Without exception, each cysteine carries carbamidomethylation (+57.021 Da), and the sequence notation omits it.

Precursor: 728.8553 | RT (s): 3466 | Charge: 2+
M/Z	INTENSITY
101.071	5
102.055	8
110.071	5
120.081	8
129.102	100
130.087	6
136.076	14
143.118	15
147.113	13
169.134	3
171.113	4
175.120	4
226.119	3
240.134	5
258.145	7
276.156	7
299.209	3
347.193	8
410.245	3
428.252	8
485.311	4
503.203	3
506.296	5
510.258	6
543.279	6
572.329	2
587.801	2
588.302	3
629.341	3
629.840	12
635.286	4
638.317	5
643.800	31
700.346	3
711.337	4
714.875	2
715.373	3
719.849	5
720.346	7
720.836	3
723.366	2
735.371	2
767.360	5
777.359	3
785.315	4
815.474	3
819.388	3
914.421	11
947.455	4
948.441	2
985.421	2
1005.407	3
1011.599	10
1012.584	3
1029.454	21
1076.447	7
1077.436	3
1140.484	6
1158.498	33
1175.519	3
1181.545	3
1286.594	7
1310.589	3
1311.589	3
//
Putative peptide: GLKEDFEQYAEK - 99%
Modifications: none; Monoisotopic mass: 1455.6882 Da; Bond coverage: 11 of 11; Neutral mass: 1455.696 Da; Order taken from the database: none
Peak labels: immonium Q at 101.071, immonium E at 102.055, immonium F at 120.081, y1-H2O at 129.102, y1-NH3 at 130.087, immonium Y at 136.076, a2 at 143.118, y1 at 147.113, b2 at 171.113, y2-H2O at 258.145, y2 at 276.156, b3 at 299.209, y3 at 347.193, b4-H2O at 410.245, b4 at 428.252, y4 at 510.258, b5 at 543.279, y10-NH3^2 at 635.286, y5 at 638.317, y10^2 at 643.800, y11^2 at 700.346, precursor-H2O^2 at 719.849, precursor-NH3^2 at 720.346, y6 at 767.360, b7 at 819.388, y7 at 914.421, b8 at 947.455, y8 at 1029.454, y9-H2O at 1140.484, y9 at 1158.498, b10 at 1181.545, y10 at 1286.594, b11 at 1310.589, b11 M+1 at 1311.589

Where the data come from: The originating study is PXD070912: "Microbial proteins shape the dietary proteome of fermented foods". Conditions of this sample: material: tempeh; extract: SDS lysate, S-Trap tryptic peptides. Digestion: trypsin. These are HCD spectra acquired on Orbitrap Exploris 480.